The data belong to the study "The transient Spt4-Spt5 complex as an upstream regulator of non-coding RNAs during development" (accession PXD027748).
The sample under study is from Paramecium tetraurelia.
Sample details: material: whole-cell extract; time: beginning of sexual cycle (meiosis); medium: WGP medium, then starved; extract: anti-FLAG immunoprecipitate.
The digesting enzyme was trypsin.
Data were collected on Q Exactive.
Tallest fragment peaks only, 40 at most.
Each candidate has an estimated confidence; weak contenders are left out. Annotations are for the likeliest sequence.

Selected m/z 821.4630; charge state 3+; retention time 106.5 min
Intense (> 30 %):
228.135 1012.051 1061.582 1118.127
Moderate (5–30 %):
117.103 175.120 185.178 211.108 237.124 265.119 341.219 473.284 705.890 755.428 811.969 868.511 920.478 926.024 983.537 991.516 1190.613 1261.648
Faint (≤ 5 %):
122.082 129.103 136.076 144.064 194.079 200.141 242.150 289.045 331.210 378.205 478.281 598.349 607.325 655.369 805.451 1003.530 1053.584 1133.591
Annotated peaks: 175.120 is y1 +R, 473.284 is y4 +AIN, 598.349 is y10++, 655.369 is y11++ +N, 705.890 is y12++ +T, 755.428 is y13++ +V, 811.969 is y14++ +L, 868.511 is y15++ +L, 926.024 is y16++ +D, 983.537 is y17++ +D, 1012.051 is y18++ +G, 1061.582 is y19++ +V, 1118.127 is y20++ +I, 228.135 is b2 +VQ, 341.219 is b3 +I, 1003.530 is y18-NH3++, 211.108 is b2-NH3, 200.141 is a2, 242.150 is QI internal
Proposed peptides:
* VQIVGDDLLVTNPIRVQEAINR | very high, 99%
PTMs: none
Theoretical neutral mass: 2461.3653 Da
Precursor error: +0.8 ppm
Intensity explained: 80%
Cleavages seen: 13 of 21
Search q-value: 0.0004
Residues the ladder does not order: V1-Q2, P13-E18, A19-N21